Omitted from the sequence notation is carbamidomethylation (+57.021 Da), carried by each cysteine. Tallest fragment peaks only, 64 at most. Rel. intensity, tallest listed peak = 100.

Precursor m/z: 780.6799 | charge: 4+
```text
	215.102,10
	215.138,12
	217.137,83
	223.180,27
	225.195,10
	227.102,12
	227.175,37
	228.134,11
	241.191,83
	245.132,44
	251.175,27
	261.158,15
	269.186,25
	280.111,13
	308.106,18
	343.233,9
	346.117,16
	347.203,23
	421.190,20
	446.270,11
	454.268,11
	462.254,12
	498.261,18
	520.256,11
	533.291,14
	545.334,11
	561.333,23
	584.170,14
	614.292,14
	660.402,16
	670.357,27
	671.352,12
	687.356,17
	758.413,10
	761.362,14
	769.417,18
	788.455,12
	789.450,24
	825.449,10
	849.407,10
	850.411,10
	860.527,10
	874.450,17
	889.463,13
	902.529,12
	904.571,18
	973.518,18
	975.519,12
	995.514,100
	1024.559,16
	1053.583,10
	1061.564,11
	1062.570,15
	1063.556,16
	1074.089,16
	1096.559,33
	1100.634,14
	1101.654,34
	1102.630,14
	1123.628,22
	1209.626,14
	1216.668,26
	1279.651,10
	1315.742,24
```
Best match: [+42.0106]-LLGQCFLVVVATRNPSLLTPEVHASLDK (0.80)
Explained peaks: 995.514 -> y9, 241.191 -> a2, 227.175 -> internal LL, 1096.559 -> y10, 670.357 -> y6, 251.175 -> b2-H2O, 1216.668 -> b22-H2O²⁺, 269.186 -> b2, 1123.628 -> y21²⁺, 421.190 -> internal CFL, 498.261 -> y9²⁺, 973.518 -> b8, 769.417 -> y7, 308.106 -> internal CF, 874.450 -> b7, 1024.559 -> y19²⁺, 1074.089 -> y20²⁺, 346.117 -> internal GQC, 261.158 -> internal FL, 614.292 -> b5, 761.362 -> b6, 1102.630 -> b20-H2O²⁺, 533.291 -> y5, 280.111 -> internal CF-CO, 462.254 -> y4, 215.138 -> internal LT, 227.102 -> internal PE, 520.256 -> internal CFLV, 454.268 -> b4

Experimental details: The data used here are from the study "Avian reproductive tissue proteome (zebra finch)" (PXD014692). The biological source of the sample is Taeniopygia guttata. The study characterises the germline-restricted chromosome (GRC) of the zebra finch and tests whether GRC-linked gene paralogs are translated. Testes from seven males and ovaries from two females were analysed by gel-fractionated shotgun proteomics, searching for peptides specific to GRC-linked versus autosomal paralogs. Experimental condition: run type: fraction series; extract: RIPA buffer protein extract, SDS-PAGE in-gel tryptic digest. Protease for the digest: trypsin. Fragmentation was carried out by HCD, with Q Exactive as the instrument.